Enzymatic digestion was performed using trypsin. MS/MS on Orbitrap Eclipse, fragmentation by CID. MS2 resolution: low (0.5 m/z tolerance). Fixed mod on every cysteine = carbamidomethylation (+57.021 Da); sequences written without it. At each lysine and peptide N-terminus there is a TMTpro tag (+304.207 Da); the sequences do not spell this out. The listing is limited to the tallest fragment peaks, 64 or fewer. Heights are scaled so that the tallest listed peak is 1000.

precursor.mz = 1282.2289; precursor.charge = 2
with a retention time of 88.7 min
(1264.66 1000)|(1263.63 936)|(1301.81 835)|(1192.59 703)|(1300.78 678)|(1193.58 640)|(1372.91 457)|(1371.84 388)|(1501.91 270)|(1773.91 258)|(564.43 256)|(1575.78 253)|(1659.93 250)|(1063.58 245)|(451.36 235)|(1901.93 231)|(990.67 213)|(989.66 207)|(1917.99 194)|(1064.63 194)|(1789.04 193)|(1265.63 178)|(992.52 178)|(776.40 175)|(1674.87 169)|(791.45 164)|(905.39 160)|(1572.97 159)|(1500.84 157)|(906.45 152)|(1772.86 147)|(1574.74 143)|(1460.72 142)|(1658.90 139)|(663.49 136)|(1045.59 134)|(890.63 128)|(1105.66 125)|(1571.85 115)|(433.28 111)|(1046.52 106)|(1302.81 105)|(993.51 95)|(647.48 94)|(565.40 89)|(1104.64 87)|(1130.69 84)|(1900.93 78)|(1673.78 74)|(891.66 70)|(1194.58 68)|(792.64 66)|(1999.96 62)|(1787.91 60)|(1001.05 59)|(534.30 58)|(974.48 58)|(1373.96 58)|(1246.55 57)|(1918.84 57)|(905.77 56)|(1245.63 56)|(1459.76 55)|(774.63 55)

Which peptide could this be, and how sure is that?
1. QTIEESAEAPVDVVQVLK	very strong

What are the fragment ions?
{"451.36": "y(1) +K", "564.43": "y(2) +L", "663.49": "y(3) +V", "791.45": "y(4) +Q", "890.63": "y(5) +V", "989.66": "y(6) +V", "1104.64": "y(7) +D", "1300.78": "y(9) +PV", "1371.84": "y(10) +A", "1500.84": "y(11) +E", "1571.85": "y(12) +A", "1658.90": "y(13) +S", "1787.91": "y(14) +E", "433.28": "b(1) +Q", "534.30": "b(2) +T", "647.48": "b(3) +I", "776.40": "b(4) +E", "905.39": "b(5) +E", "992.52": "b(6) +S", "1063.58": "b(7) +A", "1192.59": "b(8) +E", "1263.63": "b(9) +A", "1459.76": "b(11) +PV", "1574.74": "b(12) +D", "1673.78": "b(13) +V", "1772.86": "b(14) +V", "1900.93": "b(15) +Q", "1999.96": "b(16) +V", "774.63": "y(4)-NH3", "974.48": "b(6)-H2O", "1045.59": "b(7)-H2O", "1245.63": "b(9)-H2O", "1246.55": "b(9)-NH3", "565.40": "y(2) iso1", "792.64": "y(4) iso1", "891.66": "y(5) iso1", "993.51": "b(6) iso1", "1064.63": "b(7) iso1", "1193.58": "b(8) iso1"}

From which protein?
Inositol-1-phosphate synthase (KY5_4044, A0A291QBR0), residues 106 to 123.

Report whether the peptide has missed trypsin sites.
None present.

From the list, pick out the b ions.
b1, b2, b3, b4, b5, b6, b7, b8, b9, b11, b12, b13, b14, b15 and b16.